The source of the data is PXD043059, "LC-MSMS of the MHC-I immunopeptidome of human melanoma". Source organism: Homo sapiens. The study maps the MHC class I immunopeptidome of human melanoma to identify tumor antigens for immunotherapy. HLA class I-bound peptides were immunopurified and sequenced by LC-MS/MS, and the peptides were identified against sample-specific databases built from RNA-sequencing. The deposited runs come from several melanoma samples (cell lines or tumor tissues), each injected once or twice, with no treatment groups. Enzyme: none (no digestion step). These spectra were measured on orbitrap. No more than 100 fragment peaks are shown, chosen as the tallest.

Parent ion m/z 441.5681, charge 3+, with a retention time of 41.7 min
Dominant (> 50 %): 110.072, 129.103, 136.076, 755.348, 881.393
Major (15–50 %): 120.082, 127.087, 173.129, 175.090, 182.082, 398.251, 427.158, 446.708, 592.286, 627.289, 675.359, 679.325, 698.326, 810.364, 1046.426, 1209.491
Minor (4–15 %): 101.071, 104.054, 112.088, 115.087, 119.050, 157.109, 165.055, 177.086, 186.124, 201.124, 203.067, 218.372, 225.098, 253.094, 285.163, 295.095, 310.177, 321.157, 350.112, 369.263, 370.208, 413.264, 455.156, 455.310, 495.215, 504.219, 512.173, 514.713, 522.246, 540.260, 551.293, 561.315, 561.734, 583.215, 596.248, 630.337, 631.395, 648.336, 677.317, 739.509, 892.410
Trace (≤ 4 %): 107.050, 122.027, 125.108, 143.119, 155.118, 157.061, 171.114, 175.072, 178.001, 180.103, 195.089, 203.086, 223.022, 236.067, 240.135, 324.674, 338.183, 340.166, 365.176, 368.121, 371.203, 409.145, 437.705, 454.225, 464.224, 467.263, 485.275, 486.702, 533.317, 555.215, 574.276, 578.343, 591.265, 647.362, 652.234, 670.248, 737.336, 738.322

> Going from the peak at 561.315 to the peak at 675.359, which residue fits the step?
The observed gap, 114.044, agrees with the residue mass of asparagine (N), 114.043.

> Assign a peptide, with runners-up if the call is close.
RQIYNPPSGKY, 99%

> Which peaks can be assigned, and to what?
imm. Q: 101.07
imm. R-NH3: 112.09
imm. Y: 136.08
y1: 182.08
b2: 285.16
y2: 310.18
y6++: 324.67
b5++: 338.18
b3: 398.25
y4: 454.23
a4: 533.32
b4: 561.32
a5: 647.36
y6: 648.34
b5: 675.36

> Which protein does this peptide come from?
Apoptosis inhibitor 5 (API5, Q9BZZ5), residues 478 to 488.

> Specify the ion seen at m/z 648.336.
The annotation at m/z 648.336 is y6, which stands for the last 6 residues (PPSGKY), charge 1+.

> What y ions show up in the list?
y1, y2, y4 and y6.

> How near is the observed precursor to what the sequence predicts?
A theoretical m/z of 441.5666 puts the error at +3.5 ppm.